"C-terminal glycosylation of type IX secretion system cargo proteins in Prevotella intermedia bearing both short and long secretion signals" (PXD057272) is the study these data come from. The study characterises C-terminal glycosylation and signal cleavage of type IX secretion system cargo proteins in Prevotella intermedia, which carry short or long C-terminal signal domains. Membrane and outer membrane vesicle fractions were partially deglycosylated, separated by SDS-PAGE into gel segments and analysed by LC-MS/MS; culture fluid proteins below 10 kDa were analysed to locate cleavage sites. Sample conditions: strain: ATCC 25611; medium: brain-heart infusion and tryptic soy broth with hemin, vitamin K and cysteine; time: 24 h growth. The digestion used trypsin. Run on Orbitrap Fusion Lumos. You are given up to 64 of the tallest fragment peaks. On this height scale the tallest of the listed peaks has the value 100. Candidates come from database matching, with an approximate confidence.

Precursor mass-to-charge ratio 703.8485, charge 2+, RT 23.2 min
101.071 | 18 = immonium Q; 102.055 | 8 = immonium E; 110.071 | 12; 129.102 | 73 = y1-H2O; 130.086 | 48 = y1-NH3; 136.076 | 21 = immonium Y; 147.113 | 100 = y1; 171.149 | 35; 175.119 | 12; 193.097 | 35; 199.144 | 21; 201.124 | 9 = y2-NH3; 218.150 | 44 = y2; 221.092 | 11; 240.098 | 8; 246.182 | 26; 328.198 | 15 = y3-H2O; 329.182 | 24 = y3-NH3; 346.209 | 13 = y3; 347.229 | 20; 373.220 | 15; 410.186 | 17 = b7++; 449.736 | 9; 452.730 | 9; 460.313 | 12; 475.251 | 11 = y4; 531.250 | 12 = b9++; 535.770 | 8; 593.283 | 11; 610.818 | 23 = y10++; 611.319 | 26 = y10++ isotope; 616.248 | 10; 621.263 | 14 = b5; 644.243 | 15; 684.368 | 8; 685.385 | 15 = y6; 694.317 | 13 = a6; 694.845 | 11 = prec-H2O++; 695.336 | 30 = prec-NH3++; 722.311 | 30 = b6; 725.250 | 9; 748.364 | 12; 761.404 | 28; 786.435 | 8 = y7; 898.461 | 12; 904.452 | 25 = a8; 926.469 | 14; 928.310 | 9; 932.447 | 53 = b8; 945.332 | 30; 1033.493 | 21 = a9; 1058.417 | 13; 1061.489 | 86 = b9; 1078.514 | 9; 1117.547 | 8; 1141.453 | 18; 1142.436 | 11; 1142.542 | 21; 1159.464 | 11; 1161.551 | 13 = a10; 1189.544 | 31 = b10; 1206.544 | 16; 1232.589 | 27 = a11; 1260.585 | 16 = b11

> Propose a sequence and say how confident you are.
GEYRDTPLEQAK
Reliability: 0.99
Alternatives: none in contention
Likely also present: GYDGNHGEDITVK (2+), giving 221.092 (b2) | 246.182 (y2) | 347.229 (y3) | 460.313 (y4) | 644.243 (b6) | 761.404 (y7) | 898.461 (y8) | 945.332 (b9) | 1058.417 (b10) | 1159.464 (b11)